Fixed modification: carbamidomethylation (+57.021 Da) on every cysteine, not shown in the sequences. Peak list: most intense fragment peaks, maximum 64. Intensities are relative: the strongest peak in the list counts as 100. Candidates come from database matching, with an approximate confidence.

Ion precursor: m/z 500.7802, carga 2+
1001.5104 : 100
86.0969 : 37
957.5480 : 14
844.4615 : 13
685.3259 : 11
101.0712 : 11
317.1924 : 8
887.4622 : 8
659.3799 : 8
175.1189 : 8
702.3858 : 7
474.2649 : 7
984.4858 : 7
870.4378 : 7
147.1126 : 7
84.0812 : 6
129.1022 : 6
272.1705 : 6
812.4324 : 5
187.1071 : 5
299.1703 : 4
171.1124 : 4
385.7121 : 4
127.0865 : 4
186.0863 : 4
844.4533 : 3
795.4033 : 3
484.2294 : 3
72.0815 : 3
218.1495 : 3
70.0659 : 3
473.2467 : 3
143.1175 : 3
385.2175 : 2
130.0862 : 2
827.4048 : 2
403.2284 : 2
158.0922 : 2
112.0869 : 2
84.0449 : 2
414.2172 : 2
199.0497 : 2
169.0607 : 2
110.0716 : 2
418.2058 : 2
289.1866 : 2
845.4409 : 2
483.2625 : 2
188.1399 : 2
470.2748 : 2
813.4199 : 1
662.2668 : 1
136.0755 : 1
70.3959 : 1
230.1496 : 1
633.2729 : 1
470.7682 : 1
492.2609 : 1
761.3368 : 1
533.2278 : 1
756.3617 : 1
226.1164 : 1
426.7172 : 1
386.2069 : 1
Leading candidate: IGQGK(+43.01)ANAAK [90%]
Modified residues: carbamylation on K5
Chemical formula: C41H73N15O14
Explained intensity: 33%
Bonds covered: 8 of 9
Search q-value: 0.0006
Source protein: Protein RecA (recA, P08280)
Location: 297-306
Fragment matches: 84.0449 is imm Q-NH3 | 84.0812 is imm K-NH3 | 86.0969 is imm L/I | 101.0712 is imm Q | 129.1022 is y1-H2O | 130.0862 is y1-NH3 | 143.1175 is a2 | 147.1126 is y1 | 171.1124 is b2 | 218.1495 is y2 | 289.1866 is y3 | 299.1703 is b3 | 385.2175 is y4-H2O | 403.2284 is y4 | 474.2649 is y5 | 492.2609 is prec-NH3²⁺ | 702.3858 is y7 | 813.4199 is y8-NH3 | 870.4378 is y9-NH3 | 887.4622 is y9

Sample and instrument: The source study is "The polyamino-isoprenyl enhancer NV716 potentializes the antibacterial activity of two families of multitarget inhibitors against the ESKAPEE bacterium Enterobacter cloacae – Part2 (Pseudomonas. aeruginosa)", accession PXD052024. Sample species: Pseudomonas aeruginosa BWHPSA046. Experimental condition: strain: PAO1; material: total cell lysate; extract: streptavidin enrichment of desthiobiotin-clicked proteins. Protease for the digest: trypsin. For these measurements the instrument was Q Exactive Plus. These are deconvoluted peaks, so an ion of higher charge, the precursor included, can appear at its 1+ m/z.